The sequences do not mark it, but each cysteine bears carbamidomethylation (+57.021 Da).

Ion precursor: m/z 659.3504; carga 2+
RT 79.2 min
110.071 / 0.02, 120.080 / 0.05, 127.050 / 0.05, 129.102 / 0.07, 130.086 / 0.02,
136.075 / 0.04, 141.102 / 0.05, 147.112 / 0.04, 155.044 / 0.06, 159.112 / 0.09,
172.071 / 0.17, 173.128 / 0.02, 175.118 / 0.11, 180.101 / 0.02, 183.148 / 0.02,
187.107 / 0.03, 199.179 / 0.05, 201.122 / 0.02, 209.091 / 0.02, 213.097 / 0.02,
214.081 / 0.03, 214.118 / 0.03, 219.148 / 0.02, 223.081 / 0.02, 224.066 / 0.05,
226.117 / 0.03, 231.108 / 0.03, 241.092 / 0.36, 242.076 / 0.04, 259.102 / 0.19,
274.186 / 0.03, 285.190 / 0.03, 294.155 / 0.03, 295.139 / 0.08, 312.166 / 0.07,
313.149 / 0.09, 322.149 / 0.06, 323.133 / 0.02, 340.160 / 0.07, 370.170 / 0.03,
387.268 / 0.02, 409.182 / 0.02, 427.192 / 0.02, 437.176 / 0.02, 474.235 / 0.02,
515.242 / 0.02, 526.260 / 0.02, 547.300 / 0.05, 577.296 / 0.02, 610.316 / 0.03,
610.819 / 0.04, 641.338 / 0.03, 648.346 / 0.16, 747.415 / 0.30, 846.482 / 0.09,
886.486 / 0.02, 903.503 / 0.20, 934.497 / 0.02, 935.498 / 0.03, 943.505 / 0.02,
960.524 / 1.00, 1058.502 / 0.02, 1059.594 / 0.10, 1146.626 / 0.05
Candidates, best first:
1. GNSVGGVVTCIVR - 99%
Elemental formula: C54H96N18O18S | Theoretical neutral mass: 1316.6871 Da | Precursor mass error: -0.6 ppm | Backbone bonds with an ion: 11 of 12 | Neutral mass: 1316.686 Da | Stretches of unproven order: G1-N2
Peak assignments:
110.071 / 0.02 <?>, 120.080 / 0.05 <?>, 127.050 / 0.05 <?>, 129.102 / 0.07 <?>, 130.086 / 0.02 <?>,
136.075 / 0.04 <?>, 141.102 / 0.05 <?>, 147.112 / 0.04 <?>, 155.044 / 0.06 <b2-17>, 159.112 / 0.09 <internal SV-28>,
172.071 / 0.17 <b2>, 173.128 / 0.02 <internal VT-28>, 175.118 / 0.11 <y1>, 180.101 / 0.02 <?>, 183.148 / 0.02 <?>,
187.107 / 0.03 <internal SV>, 199.179 / 0.05 <?>, 201.122 / 0.02 <internal VT>, 209.091 / 0.02 <?>, 213.097 / 0.02 <?>,
214.081 / 0.03 <?>, 214.118 / 0.03 <internal VGG>, 219.148 / 0.02 <?>, 223.081 / 0.02 <?>, 224.066 / 0.05 <?>,
226.117 / 0.03 <?>, 231.108 / 0.03 <a3>, 241.092 / 0.36 <b3-18>, 242.076 / 0.04 <b3-17>, 259.102 / 0.19 <b3>,
274.186 / 0.03 <y2>, 285.190 / 0.03 <?>, 294.155 / 0.03 <?>, 295.139 / 0.08 <?>, 312.166 / 0.07 <?>,
313.149 / 0.09 <?>, 322.149 / 0.06 <?>, 323.133 / 0.02 <?>, 340.160 / 0.07 <b4-18>, 370.170 / 0.03 <?>,
387.268 / 0.02 <y3>, 409.182 / 0.02 <?>, 427.192 / 0.02 <?>, 437.176 / 0.02 <?>, 474.235 / 0.02 <internal VTCI>,
515.242 / 0.02 <?>, 526.260 / 0.02 <?>, 547.300 / 0.05 <y4>, 577.296 / 0.02 <?>, 610.316 / 0.03 <?>,
610.819 / 0.04 <?>, 641.338 / 0.03 <?>, 648.346 / 0.16 <y5>, 747.415 / 0.30 <y6>, 846.482 / 0.09 <y7>,
886.486 / 0.02 <?>, 903.503 / 0.20 <y8>, 934.497 / 0.02 <?>, 935.498 / 0.03 <?>, 943.505 / 0.02 <y9-17>,
960.524 / 1.00 <y9>, 1058.502 / 0.02 <?>, 1059.594 / 0.10 <y10>, 1146.626 / 0.05 <y11>

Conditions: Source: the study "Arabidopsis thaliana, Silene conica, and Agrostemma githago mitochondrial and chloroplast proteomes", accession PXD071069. Experimental condition: organism: Arabidopsis thaliana; strain: Col-0; material: purified chloroplasts from rosette leaves; time: about 9 weeks after sowing; medium: potting mix, short day (10 h light); extract: PreOmics iST lysis, S-trap tryptic digest. Proteins were subjected to digestion with trypsin. Note that the data were acquired on Q Exactive HF with HCD fragmentation.